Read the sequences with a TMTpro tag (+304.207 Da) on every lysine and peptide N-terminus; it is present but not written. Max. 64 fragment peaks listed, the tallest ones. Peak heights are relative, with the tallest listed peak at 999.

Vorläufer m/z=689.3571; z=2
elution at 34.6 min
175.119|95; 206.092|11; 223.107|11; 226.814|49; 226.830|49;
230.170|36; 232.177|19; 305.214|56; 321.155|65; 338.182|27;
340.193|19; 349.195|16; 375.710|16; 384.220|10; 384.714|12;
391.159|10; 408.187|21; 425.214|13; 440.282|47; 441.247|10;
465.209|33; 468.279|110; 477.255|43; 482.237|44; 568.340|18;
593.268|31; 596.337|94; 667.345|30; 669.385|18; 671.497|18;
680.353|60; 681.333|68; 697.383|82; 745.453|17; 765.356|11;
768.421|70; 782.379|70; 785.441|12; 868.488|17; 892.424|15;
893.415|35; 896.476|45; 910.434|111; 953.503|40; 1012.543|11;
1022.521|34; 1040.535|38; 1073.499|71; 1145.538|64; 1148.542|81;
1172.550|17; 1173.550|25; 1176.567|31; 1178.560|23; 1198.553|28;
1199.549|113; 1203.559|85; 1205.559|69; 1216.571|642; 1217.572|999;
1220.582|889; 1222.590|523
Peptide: YQTAQGSYR
How sure: 0.99
Modifications: only the fixed ones; Calculated mass: 1376.7009 Da; Intensity explained: 25%; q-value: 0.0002; Source protein: PAS domain-containing protein (Bd3679, Q6MH77); Protein positions: 178-186; Taxon: Bdellovibrio bacteriovorus; Order not shown by the fragments: none
Marked peaks: 910.43 (y8); 468.28 (b1); 175.12 (y1); 596.34 (b2); 697.38 (b3); 782.38 (y7); 768.42 (b4); 681.33 (y6); 321.16 (y2-17); 680.35 (p-18(2+)); 305.21 (tag ion); 440.28 (a1); 896.48 (b5); 482.24 (y4); 953.50 (b6); 1040.54 (b7); 893.42 (y8-17); 1022.52 (b7-18); 465.21 (y4-17); 593.27 (y5-17); 338.18 (y2); 408.19 (y3-17); 669.39 (a3); 568.34 (a2); 868.49 (a5); 892.42 (y8-18); 425.21 (y3); 765.36 (y7-17); 1012.54 (a7)

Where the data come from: Sample organism: Bdellovibrio bacteriovorus HD100. Digestion of the proteins employed trypsin. MS used: Orbitrap Fusion Lumos.